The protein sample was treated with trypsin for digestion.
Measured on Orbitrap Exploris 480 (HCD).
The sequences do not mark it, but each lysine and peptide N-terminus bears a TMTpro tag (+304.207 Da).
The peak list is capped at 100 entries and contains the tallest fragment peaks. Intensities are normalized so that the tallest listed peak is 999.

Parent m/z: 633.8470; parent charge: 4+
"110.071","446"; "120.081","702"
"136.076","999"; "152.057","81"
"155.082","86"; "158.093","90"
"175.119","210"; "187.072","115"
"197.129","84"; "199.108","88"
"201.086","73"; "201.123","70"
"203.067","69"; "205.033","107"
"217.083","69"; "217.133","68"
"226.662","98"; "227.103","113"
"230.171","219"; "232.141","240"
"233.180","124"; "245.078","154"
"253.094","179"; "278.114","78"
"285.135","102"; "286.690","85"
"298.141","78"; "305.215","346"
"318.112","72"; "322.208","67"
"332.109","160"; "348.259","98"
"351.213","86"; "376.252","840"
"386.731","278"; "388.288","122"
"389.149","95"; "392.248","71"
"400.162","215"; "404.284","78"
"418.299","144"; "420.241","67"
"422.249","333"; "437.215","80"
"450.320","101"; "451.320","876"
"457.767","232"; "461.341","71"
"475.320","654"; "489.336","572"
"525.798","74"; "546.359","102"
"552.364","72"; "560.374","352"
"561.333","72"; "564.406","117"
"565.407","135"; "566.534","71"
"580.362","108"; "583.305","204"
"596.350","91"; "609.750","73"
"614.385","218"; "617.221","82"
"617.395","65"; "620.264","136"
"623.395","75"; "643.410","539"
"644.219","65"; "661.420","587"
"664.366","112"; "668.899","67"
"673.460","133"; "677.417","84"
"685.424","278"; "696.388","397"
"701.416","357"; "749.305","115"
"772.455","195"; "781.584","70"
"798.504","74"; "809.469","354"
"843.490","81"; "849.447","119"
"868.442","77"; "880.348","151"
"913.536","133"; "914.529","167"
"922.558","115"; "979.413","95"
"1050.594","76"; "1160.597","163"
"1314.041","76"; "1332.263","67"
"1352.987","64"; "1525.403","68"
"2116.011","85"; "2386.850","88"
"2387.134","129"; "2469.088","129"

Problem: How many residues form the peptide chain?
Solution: A total of 17 residues.

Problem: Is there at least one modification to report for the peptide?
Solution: No, none.

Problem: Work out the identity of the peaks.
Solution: 451.32 is y1 +K; 614.39 is y2 +Y; 685.42 is y3 +A; 798.50 is y4 +I; 913.54 is y5 +D; 1050.59 is y6 +H; 525.80 is y6++; 376.25 is b1 +A; 489.34 is b2 +I; 560.37 is b3 +A; 661.42 is b4 +T; 643.41 is b4-H2O; 348.26 is a1; 461.34 is a2; 332.11 is int. SDE; 400.16 is int. FHD; 437.22 is int. HDIA; 110.07 is immonium H; 120.08 is immonium F; 136.08 is immonium Y; 305.22 is intact tag

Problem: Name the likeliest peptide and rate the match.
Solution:
1) AIATLMSDEVFHDIAYK - 99%

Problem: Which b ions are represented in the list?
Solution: b1, b2, b3 and b4.